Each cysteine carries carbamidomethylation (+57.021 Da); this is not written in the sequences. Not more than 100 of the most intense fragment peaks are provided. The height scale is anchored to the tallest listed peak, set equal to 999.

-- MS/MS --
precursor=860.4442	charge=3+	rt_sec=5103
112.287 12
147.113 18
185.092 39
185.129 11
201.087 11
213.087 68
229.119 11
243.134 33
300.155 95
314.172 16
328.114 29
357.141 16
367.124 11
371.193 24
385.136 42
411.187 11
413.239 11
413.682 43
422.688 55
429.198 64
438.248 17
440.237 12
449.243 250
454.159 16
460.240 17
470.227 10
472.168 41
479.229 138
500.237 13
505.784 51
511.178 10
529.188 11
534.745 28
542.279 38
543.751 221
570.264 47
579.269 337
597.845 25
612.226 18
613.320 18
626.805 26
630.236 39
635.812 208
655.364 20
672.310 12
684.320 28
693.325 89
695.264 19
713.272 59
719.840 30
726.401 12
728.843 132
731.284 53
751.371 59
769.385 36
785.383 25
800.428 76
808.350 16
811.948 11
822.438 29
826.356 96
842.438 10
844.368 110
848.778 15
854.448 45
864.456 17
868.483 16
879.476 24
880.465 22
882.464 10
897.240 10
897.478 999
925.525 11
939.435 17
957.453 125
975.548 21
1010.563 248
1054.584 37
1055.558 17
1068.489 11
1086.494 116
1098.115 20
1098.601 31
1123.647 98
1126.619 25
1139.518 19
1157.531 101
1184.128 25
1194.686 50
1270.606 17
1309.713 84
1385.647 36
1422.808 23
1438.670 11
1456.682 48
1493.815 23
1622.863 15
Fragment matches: y1 = 147.11, y4 = 460.24, y7 = 800.43, y8 = 897.48, y8^2+ = 449.24, y9 = 1010.56, y9^2+ = 505.78, y10 = 1123.65, y11 = 1194.69, y11^2+ = 597.85, y12 = 1309.71, y12^2+ = 655.36, y13 = 1422.81, y14 = 1493.82, y15 = 1622.86, y15^2+ = 811.95, y16^2+ = 868.48, y18^2+ = 975.55, y20^2+ = 1054.58, b7 = 630.24, b8 = 731.28, b9 = 844.37, b10 = 957.45, b11 = 1086.49, b12 = 1157.53, b13 = 1270.61, b14 = 1385.65, b15 = 1456.68, y5-17^2+ = 300.16, y8-18 = 879.48, y8-17 = 880.47, y8-18^2+ = 440.24, b5-18 = 454.16, b7-18 = 612.23, b8-18 = 713.27, b9-18 = 826.36, b10-18 = 939.44, b11-18 = 1068.49, b12-18 = 1139.52, b15-18 = 1438.67, prec-18^3+ = 854.45, internal PS = 185.09, internal AL = 185.13, internal EA = 201.09, internal LD = 229.12, internal LE = 243.13, internal LEA = 314.17, internal ALDA = 371.19, internal LDAI = 413.24, internal EALD = 429.20, internal PPSR = 438.25
What it could be:
- DGNANGTTLLEALDAILPPSRPTDK, 0.99
Modified residues: none; Chemical formula: C110H183N31O40; Matched intensity: 62%; Residues whose order the peaks leave open: D1-N5, G6-T7, P19-R21, P22-D24

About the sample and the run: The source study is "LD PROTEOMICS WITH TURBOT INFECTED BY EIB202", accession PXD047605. The sample originates from Scophthalmus maximus. Sample details: material: liver lipid droplets; time: 48 hours post-injection; treatment: PBS injection (control). The peptides result from digestion with trypsin. These are HCD spectra acquired on Q Exactive HF.